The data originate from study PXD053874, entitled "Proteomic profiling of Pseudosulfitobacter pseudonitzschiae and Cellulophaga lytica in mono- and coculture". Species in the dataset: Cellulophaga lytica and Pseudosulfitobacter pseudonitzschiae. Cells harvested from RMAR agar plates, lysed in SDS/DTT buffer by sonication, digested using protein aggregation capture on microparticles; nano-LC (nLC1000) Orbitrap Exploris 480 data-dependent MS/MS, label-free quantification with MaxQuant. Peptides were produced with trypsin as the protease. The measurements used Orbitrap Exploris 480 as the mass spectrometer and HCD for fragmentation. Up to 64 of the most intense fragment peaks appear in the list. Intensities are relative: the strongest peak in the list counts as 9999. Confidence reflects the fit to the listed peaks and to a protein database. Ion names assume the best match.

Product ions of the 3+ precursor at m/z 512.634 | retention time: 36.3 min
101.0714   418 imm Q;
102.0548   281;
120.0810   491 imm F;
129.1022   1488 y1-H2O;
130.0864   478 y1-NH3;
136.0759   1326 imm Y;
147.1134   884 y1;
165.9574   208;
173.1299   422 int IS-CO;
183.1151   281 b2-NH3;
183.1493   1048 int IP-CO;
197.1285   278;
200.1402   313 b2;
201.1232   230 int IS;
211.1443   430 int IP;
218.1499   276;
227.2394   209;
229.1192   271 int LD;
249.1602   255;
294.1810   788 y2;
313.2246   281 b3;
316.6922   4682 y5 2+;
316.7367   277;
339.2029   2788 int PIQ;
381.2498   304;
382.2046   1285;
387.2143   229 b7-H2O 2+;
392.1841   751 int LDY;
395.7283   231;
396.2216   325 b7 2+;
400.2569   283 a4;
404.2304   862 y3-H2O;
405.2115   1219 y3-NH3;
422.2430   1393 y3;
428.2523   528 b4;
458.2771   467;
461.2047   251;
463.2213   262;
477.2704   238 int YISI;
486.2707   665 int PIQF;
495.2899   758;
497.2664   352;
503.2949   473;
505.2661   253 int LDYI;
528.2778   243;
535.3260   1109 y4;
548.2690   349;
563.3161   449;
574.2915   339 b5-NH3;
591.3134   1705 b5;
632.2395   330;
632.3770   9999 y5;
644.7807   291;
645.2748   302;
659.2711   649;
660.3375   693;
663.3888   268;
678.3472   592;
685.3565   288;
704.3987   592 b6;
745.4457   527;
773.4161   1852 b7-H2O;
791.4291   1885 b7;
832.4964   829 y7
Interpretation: AKLDYISIPIQFK (99%)
Chemical formula: C74H118N16O19
Explained intensity: 79%
Cleavages seen: 11 of 12
Source protein: Outer membrane protein beta-barrel domain-containing protein (Celly_0904, F0RDI8)
Organism: Cellulophaga lytica